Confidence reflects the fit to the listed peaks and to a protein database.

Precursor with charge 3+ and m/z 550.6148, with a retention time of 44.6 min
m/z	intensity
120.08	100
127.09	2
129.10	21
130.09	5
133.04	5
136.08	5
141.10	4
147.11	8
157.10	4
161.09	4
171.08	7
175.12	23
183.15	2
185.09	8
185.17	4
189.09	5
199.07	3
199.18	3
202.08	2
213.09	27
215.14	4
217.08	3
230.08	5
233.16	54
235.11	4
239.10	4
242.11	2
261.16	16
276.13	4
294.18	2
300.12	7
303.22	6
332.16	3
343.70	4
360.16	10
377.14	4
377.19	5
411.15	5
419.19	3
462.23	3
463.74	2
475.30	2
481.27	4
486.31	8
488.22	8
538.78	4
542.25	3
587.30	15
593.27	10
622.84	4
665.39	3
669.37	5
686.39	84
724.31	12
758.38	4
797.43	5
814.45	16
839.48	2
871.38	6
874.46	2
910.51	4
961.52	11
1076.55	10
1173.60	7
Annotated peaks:
y1 +R 175.12
y2 +K 303.22
y4 +TA 475.30
y6 +PN 686.39
y6^2 343.70
y7 +Q 814.45
y8 +F 961.52
y8^2 481.27
y9 +D 1076.55
y9^2 538.78
y10 +P 1173.60
y10^2 587.30
b2 +FL 261.16
y6-NH3 669.37
y7-NH3 797.43
a2 233.16
internal SP-CO 157.10
internal SP 185.09
internal ES-CO 189.09
internal ES-H2O 199.07
internal PD 213.09
internal ES 217.08
internal FQ 276.13
internal SPD 300.12
internal PDF 360.16
internal PDFQ 488.22
F immonium 120.08
Rank 1: FLESPDFQPNTAKR
How sure: 99%
Mods: none; Formula: C74H112N20O23; Calculated monoisotopic mass: 1648.8209 Da; Error: +1.0 ppm; Intensity explained: 71%; Backbone bonds with an ion: 9 of 13; Protein: Serine/threonine protein phosphatase 2A regulatory subunit (DPMN_096078, A0A9D4L8K3); Residues: 204-217; Observed mass: 1648.823 Da

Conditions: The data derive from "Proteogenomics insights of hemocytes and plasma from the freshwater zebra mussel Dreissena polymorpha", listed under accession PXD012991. Sample origin: Dreissena polymorpha. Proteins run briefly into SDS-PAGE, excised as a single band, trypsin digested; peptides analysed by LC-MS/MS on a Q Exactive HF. The proteins were cleaved with trypsin.